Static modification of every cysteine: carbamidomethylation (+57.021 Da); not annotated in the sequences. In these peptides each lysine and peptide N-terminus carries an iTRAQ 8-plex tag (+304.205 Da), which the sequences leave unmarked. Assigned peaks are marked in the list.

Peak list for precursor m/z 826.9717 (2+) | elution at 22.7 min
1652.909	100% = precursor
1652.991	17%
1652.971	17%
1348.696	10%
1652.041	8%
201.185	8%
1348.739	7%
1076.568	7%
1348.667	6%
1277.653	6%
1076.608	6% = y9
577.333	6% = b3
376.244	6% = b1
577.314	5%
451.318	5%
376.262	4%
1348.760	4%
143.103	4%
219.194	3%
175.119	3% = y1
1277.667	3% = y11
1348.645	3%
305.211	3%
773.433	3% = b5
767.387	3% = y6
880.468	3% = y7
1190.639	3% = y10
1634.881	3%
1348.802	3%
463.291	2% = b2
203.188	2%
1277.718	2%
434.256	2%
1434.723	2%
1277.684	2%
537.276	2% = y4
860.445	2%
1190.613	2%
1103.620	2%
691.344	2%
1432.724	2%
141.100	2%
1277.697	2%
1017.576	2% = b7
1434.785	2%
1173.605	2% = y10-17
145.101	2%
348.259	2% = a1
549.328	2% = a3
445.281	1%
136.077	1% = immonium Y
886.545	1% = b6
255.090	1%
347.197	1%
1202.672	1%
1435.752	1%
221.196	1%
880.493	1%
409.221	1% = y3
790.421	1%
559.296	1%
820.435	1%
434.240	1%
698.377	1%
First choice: ASNPVIMVQAYR
Confidence in the match: 99%
Modifications: only the fixed ones
Molecular formula: C66[13C]7H121N20[15N]O20S
Calculated mass: 1651.9023 Da
Precursor mass error: +16.1 ppm
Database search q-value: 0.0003
Neutral mass: 1651.929 Da

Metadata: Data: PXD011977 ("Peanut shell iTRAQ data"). Source organism: Arachis hypogaea. Conditions of this sample: run type: fraction series; material: shell; extract: high-pH reversed-phase peptide fraction; itraq channels: mixed treatment conditions. Peptides were produced with trypsin as the protease. The spectra were recorded on TripleTOF 5600.